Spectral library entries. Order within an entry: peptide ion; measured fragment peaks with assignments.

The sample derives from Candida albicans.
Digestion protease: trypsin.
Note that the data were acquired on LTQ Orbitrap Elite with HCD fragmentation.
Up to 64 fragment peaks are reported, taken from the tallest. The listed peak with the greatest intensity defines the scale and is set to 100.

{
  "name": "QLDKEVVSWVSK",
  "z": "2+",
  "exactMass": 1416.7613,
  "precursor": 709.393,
  "mz_array": [209.105, 1212.608, 234.146, 129.103, 110.072, 700.884, 159.093, 147.114, 192.078, 693.336, 181.110, 849.447, 214.156, 175.120, 700.386, 136.076, 675.338, 951.493, 197.130, 977.506, 166.062, 130.087, 1155.587, 765.392, 216.136, 333.216, 266.126, 606.327, 136.088, 130.066, 196.146, 249.161, 277.156, 597.292, 120.082, 691.379, 129.067, 226.120, 864.460, 804.465, 1176.628, 762.415, 933.504, 960.483, 242.151, 705.398, 101.072, 274.120, 225.124, 696.363, 329.147, 200.104, 224.141, 244.130, 1090.594, 618.326, 195.089, 442.226, 244.167, 916.439, 711.341, 1098.564, 339.168, 711.423],
  "intensity_array": [100, 80, 72, 70, 49, 39, 37, 36, 35, 33, 32, 30, 29, 27, 26, 24, 23, 23, 22, 21, 21, 20, 18, 18, 18, 17, 17, 16, 15, 15, 15, 15, 14, 14, 14, 13, 13, 13, 13, 13, 12, 12, 12, 12, 12, 12, 11, 10, 10, 10, 10, 10, 9, 9, 9, 9, 9, 8, 8, 8, 8, 8, 8, 8],
  "annotation": ["", "", "y2", "y1-H2O", "", "parent-NH3 2+", "immonium W", "y1", "", "", "", "", "a2", "", "parent-H2O 2+", "", "", "", "", "", "", "y1-NH3", "", "", "y2-H2O", "y3", "", "y5", "", "", "", "", "", "b5-NH3", "", "", "", "", "", "y7", "y10", "", "y8", "", "b2", "y6", "a1", "", "b2-NH3", "b6-NH3", "", "", "b2-H2O", "", "", "", "", "", "", "", "", "", "b3-H2O", ""]
}
ID confidence: secure, 99%

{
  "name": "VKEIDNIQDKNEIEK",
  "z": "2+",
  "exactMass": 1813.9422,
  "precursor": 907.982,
  "mz_array": [129.103, 622.323, 357.215, 228.172, 276.157, 910.458, 794.400, 899.476, 258.146, 1345.669, 760.424, 1003.511, 1230.636, 399.228, 858.449, 585.332, 147.114, 875.452, 286.141, 240.135, 389.241, 632.329, 1458.752, 130.087, 313.153, 812.456, 470.299, 898.982, 842.867, 1116.592, 986.485, 795.414, 1587.800, 1055.542, 730.382, 600.262, 1375.661, 834.931, 175.120, 215.140, 244.094, 713.865, 100.945, 729.879, 785.893, 339.205, 1539.809, 518.288, 763.325, 343.164, 1426.713, 699.379, 476.214, 268.130, 371.231, 889.473, 737.349, 683.340, 295.141, 1328.659, 891.431, 713.382, 682.351, 100.889],
  "intensity_array": [100, 82, 31, 25, 24, 21, 20, 20, 19, 19, 18, 17, 15, 15, 15, 15, 14, 14, 13, 13, 11, 11, 11, 10, 9, 9, 9, 8, 8, 8, 8, 8, 8, 8, 7, 7, 7, 7, 7, 7, 7, 7, 6, 6, 6, 6, 6, 6, 6, 6, 6, 6, 5, 5, 5, 5, 5, 5, 5, 5, 5, 4, 4, 4],
  "annotation": ["y1-H2O", "", "b3", "b2", "y2", "", "y13 2+", "parent-NH3 2+", "y2-H2O", "y11", "y6", "y8", "y10", "", "y14 2+", "b5", "y1", "y7", "", "", "y3", "y5", "y12", "y1-NH3", "", "b7", "b4", "parent-H2O 2+", "", "y9", "y8-NH3", "", "y13", "b9", "y12 2+ 13C", "", "", "b14 2+", "", "", "int. QD", "b12 2+", "", "y12 2+", "y13-NH3 2+", "b3-H2O", "b13", "y4", "", "int. IDN", "b12", "", "", "", "y3-H2O", "", "", "", "", "", "", "", "", ""]
}
ID confidence: secure, 99%

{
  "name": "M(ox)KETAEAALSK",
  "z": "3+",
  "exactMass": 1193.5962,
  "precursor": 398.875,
  "mz_array": [234.146, 129.103, 102.056, 147.114, 347.231, 418.268, 489.306, 110.072, 130.087, 136.076, 564.245, 216.135, 175.120, 402.247, 577.270, 506.231, 276.138, 157.134, 513.277, 618.348, 159.092, 600.337, 529.311, 272.125, 430.241, 201.088, 226.120, 130.051, 488.220, 243.142, 115.087, 269.107, 155.083, 185.130, 173.093, 143.082, 405.182, 207.622, 449.217, 303.180, 212.140, 132.082, 199.109, 535.294, 101.072, 320.173, 158.093, 559.260, 333.689, 201.124, 170.061, 255.145, 239.622, 391.699, 531.293, 130.066, 686.360, 431.199, 183.077, 268.132, 387.180, 412.221, 112.088, 367.199],
  "intensity_array": [100, 62, 56, 41, 38, 36, 36, 34, 25, 24, 23, 20, 19, 17, 16, 16, 15, 14, 14, 14, 14, 13, 13, 13, 12, 12, 11, 11, 11, 10, 10, 10, 9, 9, 9, 9, 9, 9, 9, 8, 8, 8, 8, 7, 7, 7, 6, 6, 6, 6, 6, 6, 6, 6, 6, 5, 5, 5, 5, 5, 5, 5, 5, 5],
  "annotation": ["y2", "y1-H2O", "immonium E", "y1", "y3", "y4", "y5", "", "y1-NH3", "", "", "y2-H2O", "", "", "b5", "b4", "b2", "int. AL-CO", "", "y6", "", "y6-H2O", "", "int. AEA", "", "int. AE", "", "", "b4-H2O", "", "int. AA-CO", "", "int. TA-H2O", "int. AL", "int. TA", "int. AA", "b3", "", "", "", "b2-CH4SO", "", "", "", "", "", "", "b5-H2O", "", "y4-NH3 2+", "", "", "", "", "", "", "", "", "int. AE-H2O", "", "", "", "", ""]
}
ID confidence: secure, 99%

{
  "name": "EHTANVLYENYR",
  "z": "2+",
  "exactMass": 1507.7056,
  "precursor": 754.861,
  "mz_array": [757.458, 267.110, 110.072, 136.077, 129.103, 159.114, 175.120, 147.114, 1242.616, 251.104, 249.099, 756.472, 541.336, 187.109, 857.415, 345.216, 120.082, 350.147, 130.087, 756.826, 255.146, 1157.498, 302.136, 1070.538, 221.105, 1141.564, 764.306, 243.110, 239.115, 272.173, 891.492, 179.050, 215.140, 299.173, 744.333, 342.114, 102.056, 1117.556, 472.328, 746.821, 986.498, 197.129, 187.146, 368.159, 185.129, 201.124, 392.198, 877.384, 101.072, 726.390, 421.186, 217.083, 244.093, 172.072, 628.305, 1011.462, 244.165, 956.468, 370.211, 295.147, 183.151, 842.511, 506.239, 452.227],
  "intensity_array": [100, 37, 36, 35, 31, 29, 27, 22, 19, 19, 18, 18, 17, 17, 17, 16, 16, 14, 14, 14, 13, 13, 13, 12, 12, 12, 11, 10, 10, 9, 8, 8, 8, 8, 7, 7, 7, 7, 7, 7, 7, 7, 7, 6, 6, 6, 6, 6, 6, 6, 6, 6, 6, 6, 6, 6, 5, 5, 5, 5, 5, 5, 5, 5],
  "annotation": ["", "b2", "immonium H", "immonium Y", "", "", "y1", "", "y10", "", "b2-H2O", "", "", "", "y6", "", "", "b3-H2O", "", "", "", "", "", "y8", "", "y9", "", "", "a2", "", "", "", "", "", "y5", "", "a1", "", "", "", "", "", "", "b3", "", "", "", "", "", "", "b4-H2O", "", "", "", "", "", "", "", "", "", "", "", "", "y3"]
}
ID confidence: secure, 99%